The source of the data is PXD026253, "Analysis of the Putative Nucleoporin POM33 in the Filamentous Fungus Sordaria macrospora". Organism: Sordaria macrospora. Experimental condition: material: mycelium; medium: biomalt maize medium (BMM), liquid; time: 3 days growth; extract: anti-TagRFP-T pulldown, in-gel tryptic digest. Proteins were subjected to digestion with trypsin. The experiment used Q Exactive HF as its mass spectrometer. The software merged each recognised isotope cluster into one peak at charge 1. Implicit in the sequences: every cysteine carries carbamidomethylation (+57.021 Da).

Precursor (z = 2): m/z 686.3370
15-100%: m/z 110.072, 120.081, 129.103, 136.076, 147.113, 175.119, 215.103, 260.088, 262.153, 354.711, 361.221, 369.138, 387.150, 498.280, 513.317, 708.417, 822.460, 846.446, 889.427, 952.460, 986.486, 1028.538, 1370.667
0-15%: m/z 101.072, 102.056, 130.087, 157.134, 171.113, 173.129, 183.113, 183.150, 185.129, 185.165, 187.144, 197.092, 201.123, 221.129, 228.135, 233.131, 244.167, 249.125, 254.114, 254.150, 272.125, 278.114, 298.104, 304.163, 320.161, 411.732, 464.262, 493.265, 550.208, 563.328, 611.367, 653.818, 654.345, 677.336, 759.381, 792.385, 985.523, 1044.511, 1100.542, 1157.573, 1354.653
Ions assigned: 110.072 = imm. H, 136.076 = imm. Y, 175.119 = y1, 197.092 = b2-18, 215.103 = b2, 254.114 = b3-18, 260.088 = internal SGD, 262.153 = y2, 272.125 = b3, 278.114 = internal YN, 354.711 = y6^2, 361.221 = y3, 369.138 = b4-18, 387.150 = b4, 411.732 = y7^2, 493.265 = y8^2, 498.280 = y4, 611.367 = y5, 677.336 = precursor-18^2, 708.417 = y6, 822.460 = y7, 985.523 = y8, 1100.542 = y9, 1157.573 = y10
Sequence: [+27.9949]-VSGDYNPIHVSR - 85%
Modified residues: formylation on the N-terminus
Mass error: +1.1 ppm
Explained intensity: 50%
Protein match: Fatty acid synthase subunit beta (SMACR_00840, A0A8S8ZKQ6)
Taxon: Sordaria macrospora
Neutral mass: 1370.659 Da